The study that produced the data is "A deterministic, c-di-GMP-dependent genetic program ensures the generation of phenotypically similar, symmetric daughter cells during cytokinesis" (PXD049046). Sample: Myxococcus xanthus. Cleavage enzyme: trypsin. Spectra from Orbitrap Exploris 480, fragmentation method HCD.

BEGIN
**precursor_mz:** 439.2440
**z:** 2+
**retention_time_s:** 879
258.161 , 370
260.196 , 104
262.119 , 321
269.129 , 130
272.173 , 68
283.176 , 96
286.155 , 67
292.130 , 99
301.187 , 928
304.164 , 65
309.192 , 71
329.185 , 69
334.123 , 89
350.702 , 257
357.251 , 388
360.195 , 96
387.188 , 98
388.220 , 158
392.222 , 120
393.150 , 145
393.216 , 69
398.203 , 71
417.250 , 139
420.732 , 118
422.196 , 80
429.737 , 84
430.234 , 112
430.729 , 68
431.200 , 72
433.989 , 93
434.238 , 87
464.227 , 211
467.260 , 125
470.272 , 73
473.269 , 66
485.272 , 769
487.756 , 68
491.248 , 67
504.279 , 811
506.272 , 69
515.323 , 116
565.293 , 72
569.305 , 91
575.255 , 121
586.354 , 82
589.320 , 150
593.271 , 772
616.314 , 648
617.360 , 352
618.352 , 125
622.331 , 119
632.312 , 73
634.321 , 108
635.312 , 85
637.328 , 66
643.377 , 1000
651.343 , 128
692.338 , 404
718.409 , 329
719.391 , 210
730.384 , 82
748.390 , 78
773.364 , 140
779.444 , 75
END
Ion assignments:
y(2) +IK	260.196
y(3) +P	357.251
y(5) +SA	515.323
y(5)++	258.161
y(6) +A	586.354
y(7) +G	643.377
b(3) +SFG	292.130
parent-H2O++	430.234
parent-NH3++	430.729
Rank 1: SFGASAPIK (confidence 0.50) / SFGASAPLK (confidence 0.50)
Probable co-eluting peptide: NFMPSPGK (2+, m/z 439.21): b(2) 262.119, y(3) 301.187, y(4) 388.220, y(5) 485.272, y(6) 616.314